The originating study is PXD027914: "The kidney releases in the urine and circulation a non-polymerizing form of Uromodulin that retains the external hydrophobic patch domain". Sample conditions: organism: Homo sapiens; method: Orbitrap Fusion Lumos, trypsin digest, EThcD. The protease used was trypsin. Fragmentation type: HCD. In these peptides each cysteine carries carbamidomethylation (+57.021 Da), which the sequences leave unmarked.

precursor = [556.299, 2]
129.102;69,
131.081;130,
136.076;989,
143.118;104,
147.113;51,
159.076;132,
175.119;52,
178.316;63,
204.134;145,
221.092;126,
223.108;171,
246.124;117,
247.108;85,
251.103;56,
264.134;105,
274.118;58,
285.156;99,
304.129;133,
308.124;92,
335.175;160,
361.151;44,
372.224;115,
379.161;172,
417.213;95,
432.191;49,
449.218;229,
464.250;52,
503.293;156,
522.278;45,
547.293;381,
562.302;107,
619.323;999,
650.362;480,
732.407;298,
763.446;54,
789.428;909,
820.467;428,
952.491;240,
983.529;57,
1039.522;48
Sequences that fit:
  QYGIFTQVR | likely
  QYGLFTQVR | unlikely
Leucine and isoleucine cannot be told apart here.
Observed mass: 1110.583 Da
Interpreted peaks under the best match: 136.08 (immonium Y), 175.12 (y1), 264.13 (a2), 274.12 (b2-H2O), 503.29 (y4), 547.29 (parent-H2O 2+), 650.36 (y5), 763.45 (y6), 820.47 (y7), 983.53 (y8)
Another precursor seems to contribute: ASYGIGLNMGK, charge 2, m/z 555.78; its peaks: 147.11 (y1), 159.08 (b2), 204.13 (y2), 335.18 (y3), 379.16 (b4), 449.22 (y4), 562.30 (y5), 619.32 (y6), 732.41 (y7), 789.43 (y8), 952.49 (y9), 1039.52 (y10)